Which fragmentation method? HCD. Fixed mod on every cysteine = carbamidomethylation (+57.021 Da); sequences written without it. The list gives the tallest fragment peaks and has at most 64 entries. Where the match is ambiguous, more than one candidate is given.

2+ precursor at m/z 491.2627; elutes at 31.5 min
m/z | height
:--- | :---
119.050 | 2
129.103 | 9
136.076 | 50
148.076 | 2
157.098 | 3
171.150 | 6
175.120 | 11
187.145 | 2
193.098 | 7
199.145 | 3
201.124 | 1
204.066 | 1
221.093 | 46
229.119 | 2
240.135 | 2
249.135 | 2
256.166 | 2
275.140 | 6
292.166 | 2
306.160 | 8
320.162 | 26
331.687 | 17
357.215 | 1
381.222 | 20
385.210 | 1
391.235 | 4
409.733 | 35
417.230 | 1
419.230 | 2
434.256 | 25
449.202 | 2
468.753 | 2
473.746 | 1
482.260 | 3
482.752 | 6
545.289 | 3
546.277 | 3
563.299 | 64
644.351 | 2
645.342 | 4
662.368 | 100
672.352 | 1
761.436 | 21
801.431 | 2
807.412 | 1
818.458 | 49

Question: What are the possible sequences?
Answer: YGVVEKMR - very strong

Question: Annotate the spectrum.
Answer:
129.103	int GV-CO
136.076	Imm-Y
157.098	int GV
171.150	int VV-CO
175.120	y1
193.098	a2
199.145	int VV
201.124	int VE-CO
221.093	b2
229.119	int VE
256.166	int GVV
292.166	a3
306.160	y2
320.162	b3
331.687	y5^2+
357.215	int VEK
381.222	y6^2+
385.210	int GVVE
391.235	a4
409.733	y7^2+
417.230	y3-NH3
419.230	b4
434.256	y3
482.260	precursor-H2O^2+
482.752	precursor-NH3^2+
545.289	y4-H2O
546.277	y4-NH3
563.299	y4
644.351	y5-H2O
645.342	y5-NH3
662.368	y5
761.436	y6
801.431	y7-NH3
807.412	b7
818.458	y7

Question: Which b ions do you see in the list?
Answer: b2, b3, b4 and b7.

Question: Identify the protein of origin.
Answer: Dual specificity mitogen-activated protein kinase kinase 6 (MAP2K6, P52564), residues 64 to 71.